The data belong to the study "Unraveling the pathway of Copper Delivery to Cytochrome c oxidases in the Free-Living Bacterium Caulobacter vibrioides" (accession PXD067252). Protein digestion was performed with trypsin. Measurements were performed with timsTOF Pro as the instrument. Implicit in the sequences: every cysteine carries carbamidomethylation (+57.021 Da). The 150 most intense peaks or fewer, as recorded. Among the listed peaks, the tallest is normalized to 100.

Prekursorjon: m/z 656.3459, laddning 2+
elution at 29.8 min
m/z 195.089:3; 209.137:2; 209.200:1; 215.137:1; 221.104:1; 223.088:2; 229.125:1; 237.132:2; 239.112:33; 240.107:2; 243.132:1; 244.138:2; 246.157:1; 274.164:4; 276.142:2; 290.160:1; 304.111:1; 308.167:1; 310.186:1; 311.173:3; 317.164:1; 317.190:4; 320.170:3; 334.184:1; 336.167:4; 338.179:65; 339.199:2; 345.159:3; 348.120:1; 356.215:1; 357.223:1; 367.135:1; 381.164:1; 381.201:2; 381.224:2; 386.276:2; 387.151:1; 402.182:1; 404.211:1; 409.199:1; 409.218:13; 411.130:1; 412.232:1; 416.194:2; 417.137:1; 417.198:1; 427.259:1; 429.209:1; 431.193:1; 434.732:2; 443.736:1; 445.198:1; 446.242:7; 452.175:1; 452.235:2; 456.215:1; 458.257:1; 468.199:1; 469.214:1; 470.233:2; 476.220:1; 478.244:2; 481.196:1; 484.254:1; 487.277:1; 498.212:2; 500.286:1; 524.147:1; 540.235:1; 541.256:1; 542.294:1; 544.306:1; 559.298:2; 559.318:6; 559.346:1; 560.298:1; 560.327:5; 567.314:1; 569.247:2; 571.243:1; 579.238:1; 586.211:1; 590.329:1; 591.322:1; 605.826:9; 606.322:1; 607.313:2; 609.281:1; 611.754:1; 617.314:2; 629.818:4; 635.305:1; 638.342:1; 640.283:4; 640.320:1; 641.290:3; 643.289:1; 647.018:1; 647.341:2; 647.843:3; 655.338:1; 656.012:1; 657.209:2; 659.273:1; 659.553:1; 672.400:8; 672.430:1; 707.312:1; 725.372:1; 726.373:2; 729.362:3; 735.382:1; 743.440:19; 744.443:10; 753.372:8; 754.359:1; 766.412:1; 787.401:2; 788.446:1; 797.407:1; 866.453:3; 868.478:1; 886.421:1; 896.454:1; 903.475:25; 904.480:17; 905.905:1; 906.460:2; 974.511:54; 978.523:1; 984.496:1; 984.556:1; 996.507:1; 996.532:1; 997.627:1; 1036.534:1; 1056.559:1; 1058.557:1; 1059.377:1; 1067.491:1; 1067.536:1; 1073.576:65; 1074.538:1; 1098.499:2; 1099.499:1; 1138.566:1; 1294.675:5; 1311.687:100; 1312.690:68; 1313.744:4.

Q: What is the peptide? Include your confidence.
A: THVACALLEAAR (confidence 99%)

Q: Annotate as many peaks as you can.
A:
mz,ion
1311.69,precursor
1312.69,precursor M+1
1073.58,y10
338.18,b3
974.51,y9
239.11,b2
903.48,y8
743.44,y7
904.48,y8 M+1
409.22,b4
744.44,y7 M+1
605.83,y11^2
672.40,y6
753.37,b7
446.24,y4
559.32,y5
560.33,y5 M+1
640.28,b6
317.19,y3
866.45,b8
320.17,b3-H2O
345.16,int(CAL)
641.29,b6 M+1
381.22,a4
452.24,y8^2
416.19,int(ACAL)
237.13,int(HV)
647.34,precursor-H2O^2
569.25,b5
209.14,int(HV-CO)
402.18,int(VACA)
429.21,y4-NH3
310.19,a3
541.26,a5
221.10,b2-H2O
356.22,int(LLE)
468.20,int(HVAC)
215.14,int(LE-CO)
229.13,y2-NH3
725.37,a7
417.20,int(ACAL) M+1
243.13,int(LE)
606.32,y11^2 M+1
542.29,y5-NH3
1056.56,y10-NH3
246.16,y2

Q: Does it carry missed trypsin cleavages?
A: Count: 0.

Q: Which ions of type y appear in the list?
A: y2, y3, y4, y5, y6, y7, y8, y9, y10 and y11.